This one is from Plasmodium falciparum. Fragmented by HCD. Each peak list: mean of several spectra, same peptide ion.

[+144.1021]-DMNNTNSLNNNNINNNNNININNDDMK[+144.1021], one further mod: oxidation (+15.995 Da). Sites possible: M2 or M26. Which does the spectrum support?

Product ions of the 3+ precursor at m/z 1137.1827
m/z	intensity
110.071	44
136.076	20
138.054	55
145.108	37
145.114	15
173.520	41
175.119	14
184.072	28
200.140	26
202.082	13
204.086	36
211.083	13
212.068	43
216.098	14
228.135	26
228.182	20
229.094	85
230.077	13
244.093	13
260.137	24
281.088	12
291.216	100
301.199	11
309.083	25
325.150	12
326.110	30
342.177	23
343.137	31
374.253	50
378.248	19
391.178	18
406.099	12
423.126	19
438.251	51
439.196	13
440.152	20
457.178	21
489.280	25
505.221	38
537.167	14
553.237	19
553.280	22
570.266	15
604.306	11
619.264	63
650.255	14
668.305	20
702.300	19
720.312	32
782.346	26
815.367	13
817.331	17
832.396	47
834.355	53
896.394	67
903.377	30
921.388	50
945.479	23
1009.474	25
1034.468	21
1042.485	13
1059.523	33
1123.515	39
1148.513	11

The modification is on M26: [+144.1021]-DMNNTNSLNNNNINNNNNININNDDM[+15.9949]K[+144.1021]. Localization to M26 is in line with b4 at 619.264, b6 at 834.355 and y6 at 896.394; localization to M2 is not.

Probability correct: 0.99
Explained peaks: 145.108 = whole tag, 184.072 = int. NS-18, 200.140 = int. LN-28, 202.082 = int. NS, 216.098 = int. NT, 228.135 = int. LN, 229.094 = int. NN, 230.077 = int. ND, 260.137 = b1, 291.216 = y1, 342.177 = int. LNN, 343.137 = int. NNN, 374.253 = y2-64, 391.178 = b2, 438.251 = y2, 457.178 = int. NNNN, 489.280 = y3-64, 505.221 = b3, 553.280 = y3, 604.306 = y4-64, 619.264 = b4, 668.305 = y4, 702.300 = b5-18, 720.312 = b5, 782.346 = y5, 817.331 = b6-17, 832.396 = y6-64, 834.355 = b6, 896.394 = y6, 903.377 = b7-18, 921.388 = b7, 945.479 = y7-64, 1009.474 = y7, 1034.468 = b8, 1059.523 = y8-64, 1123.515 = y8, 1148.513 = b9